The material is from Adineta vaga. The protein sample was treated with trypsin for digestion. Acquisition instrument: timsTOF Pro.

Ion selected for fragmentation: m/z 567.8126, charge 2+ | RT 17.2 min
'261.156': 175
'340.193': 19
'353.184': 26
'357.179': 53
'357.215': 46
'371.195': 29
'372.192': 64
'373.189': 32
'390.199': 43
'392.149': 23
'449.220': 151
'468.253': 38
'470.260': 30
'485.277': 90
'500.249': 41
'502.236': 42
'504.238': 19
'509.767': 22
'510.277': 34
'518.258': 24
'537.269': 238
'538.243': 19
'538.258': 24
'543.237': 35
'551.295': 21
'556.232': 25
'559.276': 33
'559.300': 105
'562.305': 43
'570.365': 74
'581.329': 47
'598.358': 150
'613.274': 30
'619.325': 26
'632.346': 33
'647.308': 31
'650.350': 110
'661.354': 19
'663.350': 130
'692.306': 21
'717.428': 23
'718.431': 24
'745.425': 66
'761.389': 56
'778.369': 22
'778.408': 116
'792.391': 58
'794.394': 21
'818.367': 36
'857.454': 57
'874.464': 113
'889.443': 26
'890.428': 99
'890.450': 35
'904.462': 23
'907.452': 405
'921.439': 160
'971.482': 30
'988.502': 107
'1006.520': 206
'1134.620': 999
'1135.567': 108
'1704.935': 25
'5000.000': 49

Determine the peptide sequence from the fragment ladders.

The precursor is at m/z 567.8126, its charge is 2+, and its neutral mass is 1133.611 Da.

y ladder (C-terminus first), start = water + proton (19.018):
y2 261.156: +242.138 = perhaps E + L/I, or K + N (order unknown)
y3 390.199: +129.043 = E
y4 537.269: +147.070 = F
y5 650.350: +113.081 = L/I
y6 778.408: +128.058 = Q
y7 907.452: +129.044 = E
y8 1006.520: +99.068 = V
From the final y ion to the full peptide (MH+): 128.10 = K

Starting from a proton (1.007), the b series reads from the N-terminus:
b? 357.215: +356.208 = residues left unassigned
b? 485.277: +128.062 = Q
b? 598.358: +113.081 = L/I
b? 745.425: +147.067 = F
b? 874.464: +129.039 = E
b? 988.502: +114.038 = N
Step from the last b ion to MH+ less water: 128.11 = K

Record: peptide KVEQLFENK, matched; mass 1133.608 Da, calculated. Telling L from I takes more than these masses.

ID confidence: near certain
Annotation: 1134.620 [parent], 907.452 [y7], 537.269 [y4], 1006.520 [y8], 261.156 [y2], 598.358 [b5], 778.408 [y6], 874.464 [b7], 650.350 [y5], 988.502 [b8], 559.300 [parent-NH3^2], 890.428 [y7-NH3], 485.277 [b4], 570.365 [a5], 745.425 [b6], 372.192 [y3-H2O], 857.454 [b7-NH3], 761.389 [y6-NH3], 357.179 [VEQ internal], 581.329 [b5-NH3], 357.215 [b3], 390.199 [y3], 468.253 [b4-NH3], 632.346 [y5-H2O], 971.482 [b8-NH3], 470.260 [VEQL internal], 371.195 [EQL internal], 353.184 [EQL-H2O internal], 889.443 [y7-H2O], 518.258 [EQLF internal], 717.428 [a6], 340.193 [b3-NH3]
Probably co-isolated: VNEETIAAC[Carbamidomethyl]K (2+, m/z 567.78): 449.220 [y4], 562.305 [y5], 663.350 [y6], 792.391 [y7], 921.439 [y8]